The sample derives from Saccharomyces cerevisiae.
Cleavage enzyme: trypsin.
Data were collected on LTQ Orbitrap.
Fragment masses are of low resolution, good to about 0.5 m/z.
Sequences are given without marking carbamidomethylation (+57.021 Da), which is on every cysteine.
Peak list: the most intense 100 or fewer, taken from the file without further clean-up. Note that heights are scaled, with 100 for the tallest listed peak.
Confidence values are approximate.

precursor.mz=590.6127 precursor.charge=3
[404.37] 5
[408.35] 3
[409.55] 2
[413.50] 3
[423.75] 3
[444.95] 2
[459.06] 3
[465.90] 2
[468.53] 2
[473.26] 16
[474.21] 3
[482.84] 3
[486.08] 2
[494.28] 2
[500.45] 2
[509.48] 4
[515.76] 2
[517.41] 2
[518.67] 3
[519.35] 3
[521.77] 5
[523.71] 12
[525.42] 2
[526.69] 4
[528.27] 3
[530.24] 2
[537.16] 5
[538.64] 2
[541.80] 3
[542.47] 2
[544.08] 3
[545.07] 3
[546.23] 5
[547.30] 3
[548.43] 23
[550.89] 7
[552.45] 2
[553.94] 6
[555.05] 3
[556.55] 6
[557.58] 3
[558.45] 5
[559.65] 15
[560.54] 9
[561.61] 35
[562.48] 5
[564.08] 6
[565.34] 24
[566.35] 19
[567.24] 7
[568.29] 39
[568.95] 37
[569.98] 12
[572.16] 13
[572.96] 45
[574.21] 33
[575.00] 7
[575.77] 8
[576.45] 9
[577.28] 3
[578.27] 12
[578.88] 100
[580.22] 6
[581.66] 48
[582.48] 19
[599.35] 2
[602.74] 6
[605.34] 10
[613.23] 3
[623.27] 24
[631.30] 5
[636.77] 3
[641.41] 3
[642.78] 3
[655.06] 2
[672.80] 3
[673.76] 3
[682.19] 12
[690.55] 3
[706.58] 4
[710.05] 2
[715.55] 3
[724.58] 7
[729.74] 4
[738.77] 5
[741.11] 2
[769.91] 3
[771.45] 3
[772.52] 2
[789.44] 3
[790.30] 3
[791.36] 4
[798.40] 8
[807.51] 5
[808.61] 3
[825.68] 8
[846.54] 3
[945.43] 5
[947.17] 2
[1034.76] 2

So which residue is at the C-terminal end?
R = arginine.

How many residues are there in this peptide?
16 residues.

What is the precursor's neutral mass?
1768.816 Da. Working: subtract the proton mass 1.00728 from the m/z, then multiply by 3.

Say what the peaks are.
mz,ion
408.35,y3
623.27,y6
945.43,b8
473.26,b8^2
523.71,b9^2
574.21,b10^2
682.19,b13^2
548.43,y5-H2O
605.34,y6-H2O
565.34,b10-H2O^2

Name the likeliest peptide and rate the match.
1. HCGISCMVTTGGTNLR[Label:13C(6)]	firm, 99%